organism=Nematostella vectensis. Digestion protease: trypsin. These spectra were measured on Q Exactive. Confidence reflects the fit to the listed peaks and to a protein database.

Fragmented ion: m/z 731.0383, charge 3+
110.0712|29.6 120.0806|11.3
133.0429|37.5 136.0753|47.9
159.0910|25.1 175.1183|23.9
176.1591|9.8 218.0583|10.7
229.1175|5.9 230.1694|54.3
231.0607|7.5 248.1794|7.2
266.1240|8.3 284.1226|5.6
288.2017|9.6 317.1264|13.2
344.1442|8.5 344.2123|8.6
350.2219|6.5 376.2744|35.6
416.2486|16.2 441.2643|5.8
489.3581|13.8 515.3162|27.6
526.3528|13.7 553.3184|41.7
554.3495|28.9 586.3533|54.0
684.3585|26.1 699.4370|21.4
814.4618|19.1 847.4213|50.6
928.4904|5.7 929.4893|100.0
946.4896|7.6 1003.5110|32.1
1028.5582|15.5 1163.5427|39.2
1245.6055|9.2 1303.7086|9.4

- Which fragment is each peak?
  175.1183 [y1 +R] | 288.2017 [y2 +I] | 553.3184 [y4 +HQ] | 684.3585 [y5 +M] | 847.4213 [y6 +Y] | 946.4896 [y7 +V] | 1003.5110 [y8 +G] | 1163.5427 [y9 +C(cam)] | 416.2486 [b1 +(tmt)-W] | 515.3162 [b2 +V] | 586.3533 [b3 +A] | 699.4370 [b4 +L] | 814.4618 [b5 +D] | 929.4893 [b6 +D] | 1028.5582 [b7 +V] | 1245.6055 [b9 +C(cam)G] | 218.0583 [internal C(cam)G] | 229.1175 [internal LD] | 231.0607 [internal DD] | 266.1240 [internal HQ] | 317.1264 [internal VC(cam)G] | 344.1442 [internal LDD] | 110.0712 [Imm-H] | 133.0429 [Imm-C(cam)] | 136.0753 [Imm-Y] | 159.0910 [Imm-W] | 230.1694 [intact tag]

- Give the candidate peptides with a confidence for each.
  1. (tmt)-WVALDDVC(cam)GVYMHQIR | high

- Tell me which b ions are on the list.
  b1, b2, b3, b4, b5, b6, b7 and b9.

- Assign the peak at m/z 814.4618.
  You are looking at b5 at m/z 814.4618, which corresponds to the first 5 residues (WVALD), charge 1+.

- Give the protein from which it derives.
  Uncharacterized protein (NEMVEDRAFT_v1g243062, A7S5T7), residues 386 to 401.